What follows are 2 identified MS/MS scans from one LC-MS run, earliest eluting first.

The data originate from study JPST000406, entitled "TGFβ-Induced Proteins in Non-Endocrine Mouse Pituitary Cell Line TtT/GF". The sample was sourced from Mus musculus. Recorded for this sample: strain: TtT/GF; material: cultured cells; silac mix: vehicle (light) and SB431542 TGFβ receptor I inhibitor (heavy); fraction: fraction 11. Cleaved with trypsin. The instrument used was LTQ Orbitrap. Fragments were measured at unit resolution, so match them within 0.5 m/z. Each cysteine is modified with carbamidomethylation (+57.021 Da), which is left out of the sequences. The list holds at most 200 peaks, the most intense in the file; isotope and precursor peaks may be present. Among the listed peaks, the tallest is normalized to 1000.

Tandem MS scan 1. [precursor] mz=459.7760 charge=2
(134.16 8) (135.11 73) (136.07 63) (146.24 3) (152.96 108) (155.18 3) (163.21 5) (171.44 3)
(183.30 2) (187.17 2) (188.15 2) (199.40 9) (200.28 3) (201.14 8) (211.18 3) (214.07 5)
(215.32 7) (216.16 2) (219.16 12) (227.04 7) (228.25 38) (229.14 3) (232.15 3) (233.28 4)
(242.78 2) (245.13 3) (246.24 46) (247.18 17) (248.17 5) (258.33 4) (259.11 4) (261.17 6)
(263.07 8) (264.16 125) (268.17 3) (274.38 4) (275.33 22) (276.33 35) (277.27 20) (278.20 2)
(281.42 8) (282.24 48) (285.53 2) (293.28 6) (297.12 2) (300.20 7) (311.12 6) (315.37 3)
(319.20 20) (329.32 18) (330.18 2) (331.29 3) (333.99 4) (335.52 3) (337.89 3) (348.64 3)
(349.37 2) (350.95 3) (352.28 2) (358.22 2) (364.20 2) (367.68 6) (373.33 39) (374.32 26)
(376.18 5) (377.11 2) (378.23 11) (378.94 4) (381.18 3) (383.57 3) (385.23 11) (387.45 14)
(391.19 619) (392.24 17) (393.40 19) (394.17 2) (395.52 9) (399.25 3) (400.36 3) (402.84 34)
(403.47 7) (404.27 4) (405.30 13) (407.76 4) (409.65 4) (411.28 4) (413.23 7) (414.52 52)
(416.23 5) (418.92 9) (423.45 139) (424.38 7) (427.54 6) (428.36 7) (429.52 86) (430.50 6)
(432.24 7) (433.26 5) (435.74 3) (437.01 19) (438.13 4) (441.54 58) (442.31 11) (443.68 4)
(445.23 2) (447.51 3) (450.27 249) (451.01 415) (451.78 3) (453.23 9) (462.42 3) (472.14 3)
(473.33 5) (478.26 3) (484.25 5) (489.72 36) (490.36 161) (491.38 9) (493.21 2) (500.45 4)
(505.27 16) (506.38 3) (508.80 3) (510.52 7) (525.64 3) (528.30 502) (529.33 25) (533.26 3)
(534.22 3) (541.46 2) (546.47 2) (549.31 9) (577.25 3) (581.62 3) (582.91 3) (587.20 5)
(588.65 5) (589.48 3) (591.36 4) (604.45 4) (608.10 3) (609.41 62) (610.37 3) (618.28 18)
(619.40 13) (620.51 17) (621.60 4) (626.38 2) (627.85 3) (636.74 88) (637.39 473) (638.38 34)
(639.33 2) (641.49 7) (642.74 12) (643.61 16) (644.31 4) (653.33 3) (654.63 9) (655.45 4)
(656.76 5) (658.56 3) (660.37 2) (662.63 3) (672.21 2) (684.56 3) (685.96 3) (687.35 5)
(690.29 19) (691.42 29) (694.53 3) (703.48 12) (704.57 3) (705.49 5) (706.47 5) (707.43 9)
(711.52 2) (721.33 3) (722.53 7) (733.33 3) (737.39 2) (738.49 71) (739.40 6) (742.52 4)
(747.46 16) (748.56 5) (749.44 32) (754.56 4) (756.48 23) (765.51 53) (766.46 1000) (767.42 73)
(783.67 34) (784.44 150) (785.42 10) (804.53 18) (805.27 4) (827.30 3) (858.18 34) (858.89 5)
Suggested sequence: R[Label:13C(6)]LDVFEK[Label:13C(6)]
Reliability: 0.99
Close rivals: none
Fragment assignments: y1 = 152.96; y2 = 282.24; y4 = 528.30; y6 = 756.48; b2 = 276.33; b3 = 391.19; b4 = 490.36; b5 = 637.39; b6 = 766.46; y2-H2O = 264.16; b3-H2O = 373.33; b6-NH3 = 749.44; a5 = 609.41; precursor-H2O 2+ = 451.01; b3 isotope = 392.24; b4 isotope = 491.38; y4 isotope = 529.33; b5 isotope = 638.38; b6 isotope = 767.42

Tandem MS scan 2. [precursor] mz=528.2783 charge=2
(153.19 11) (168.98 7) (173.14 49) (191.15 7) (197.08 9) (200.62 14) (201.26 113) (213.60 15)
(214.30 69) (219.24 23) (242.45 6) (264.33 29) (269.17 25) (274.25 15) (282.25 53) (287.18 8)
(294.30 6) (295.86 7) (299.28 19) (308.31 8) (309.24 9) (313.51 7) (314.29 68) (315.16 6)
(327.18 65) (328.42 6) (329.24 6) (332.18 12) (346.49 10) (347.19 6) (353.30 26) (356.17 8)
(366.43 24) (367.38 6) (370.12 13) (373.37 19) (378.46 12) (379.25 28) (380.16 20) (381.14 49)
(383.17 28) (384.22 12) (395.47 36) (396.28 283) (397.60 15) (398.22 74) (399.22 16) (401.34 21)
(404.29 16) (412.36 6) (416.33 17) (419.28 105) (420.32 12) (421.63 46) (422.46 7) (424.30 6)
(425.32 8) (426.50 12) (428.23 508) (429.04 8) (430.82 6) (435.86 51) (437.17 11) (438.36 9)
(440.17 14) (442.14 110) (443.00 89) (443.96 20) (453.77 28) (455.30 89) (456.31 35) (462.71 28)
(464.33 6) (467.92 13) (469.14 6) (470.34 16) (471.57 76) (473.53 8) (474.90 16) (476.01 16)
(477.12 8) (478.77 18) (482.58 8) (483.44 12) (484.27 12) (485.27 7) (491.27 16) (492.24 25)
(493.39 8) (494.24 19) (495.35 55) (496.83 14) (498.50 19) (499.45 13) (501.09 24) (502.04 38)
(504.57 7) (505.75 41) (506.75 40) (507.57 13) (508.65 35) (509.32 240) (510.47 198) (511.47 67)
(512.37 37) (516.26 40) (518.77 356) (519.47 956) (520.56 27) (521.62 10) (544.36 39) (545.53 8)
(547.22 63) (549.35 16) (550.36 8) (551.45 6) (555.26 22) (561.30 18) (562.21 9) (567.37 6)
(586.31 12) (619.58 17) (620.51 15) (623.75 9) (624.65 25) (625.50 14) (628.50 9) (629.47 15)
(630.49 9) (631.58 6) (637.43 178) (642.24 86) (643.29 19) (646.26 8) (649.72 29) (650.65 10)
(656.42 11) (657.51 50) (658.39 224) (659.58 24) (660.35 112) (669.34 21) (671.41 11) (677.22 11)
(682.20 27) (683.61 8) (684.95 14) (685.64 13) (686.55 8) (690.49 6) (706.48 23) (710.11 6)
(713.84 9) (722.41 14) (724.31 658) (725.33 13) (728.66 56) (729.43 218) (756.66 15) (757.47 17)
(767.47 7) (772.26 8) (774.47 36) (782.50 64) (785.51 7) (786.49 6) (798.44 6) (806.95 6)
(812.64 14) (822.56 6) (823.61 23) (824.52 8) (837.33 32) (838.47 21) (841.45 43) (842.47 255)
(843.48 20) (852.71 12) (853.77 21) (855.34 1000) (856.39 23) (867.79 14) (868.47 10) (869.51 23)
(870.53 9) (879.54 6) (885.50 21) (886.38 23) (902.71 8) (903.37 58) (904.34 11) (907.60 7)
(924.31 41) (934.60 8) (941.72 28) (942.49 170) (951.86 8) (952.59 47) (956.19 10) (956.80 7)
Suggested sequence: LSMSQLNEK[Label:13C(6)]
Reliability: 0.99
Close rivals: none
Fragment assignments: y2 = 282.25; y3 = 396.28; y4 = 509.32; y5 = 637.43; y6 = 724.31; y7 = 855.34; y7 2+ = 428.23; y8 = 942.49; b2 = 201.26; b4 = 419.28; b5 = 547.22; b6 = 660.35; b7 = 774.47; b8 = 903.37; y3-NH3 = 379.25; y6-H2O = 706.48; b8-H2O = 885.50; b8-NH3 = 886.38; a2 = 173.14; precursor-H2O 2+ = 519.47; b4 isotope = 420.32; y6 isotope = 725.33; y7 isotope = 856.39; b8 isotope = 904.34